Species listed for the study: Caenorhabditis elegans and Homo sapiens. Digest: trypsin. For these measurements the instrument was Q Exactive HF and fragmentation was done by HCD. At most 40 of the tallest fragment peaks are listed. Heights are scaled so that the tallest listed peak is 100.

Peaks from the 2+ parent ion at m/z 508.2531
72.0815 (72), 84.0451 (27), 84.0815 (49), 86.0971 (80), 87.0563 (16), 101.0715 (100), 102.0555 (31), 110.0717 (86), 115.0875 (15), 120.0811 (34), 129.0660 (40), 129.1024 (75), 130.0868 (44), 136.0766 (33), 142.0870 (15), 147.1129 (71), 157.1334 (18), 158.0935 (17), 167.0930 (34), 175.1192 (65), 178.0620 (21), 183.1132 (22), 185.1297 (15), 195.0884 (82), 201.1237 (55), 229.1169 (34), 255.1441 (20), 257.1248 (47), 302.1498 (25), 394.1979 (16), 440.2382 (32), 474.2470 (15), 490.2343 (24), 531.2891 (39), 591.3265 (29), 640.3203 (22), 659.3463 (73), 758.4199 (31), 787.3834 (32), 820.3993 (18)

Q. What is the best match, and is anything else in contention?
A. VEFAEHGAR (prob. 98%)

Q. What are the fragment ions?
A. 72.0815 is Imm-V, 84.0451 is Imm-E-H2O, 102.0555 is Imm-E, 110.0717 is Imm-H, 120.0811 is Imm-F, 158.0935 is y1-NH3+, 175.1192 is y1+, 201.1237 is a2+, 229.1169 is b2+, 394.1979 is y7++, 440.2382 is y4+, 640.3203 is y6+, 787.3834 is y7+

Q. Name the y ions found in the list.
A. y1, y4, y6 and y7.

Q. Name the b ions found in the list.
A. b2.

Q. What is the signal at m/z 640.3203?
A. m/z 640.3203 is identified as y6+, representing the last 6 residues (AEHGAR), charge 1+.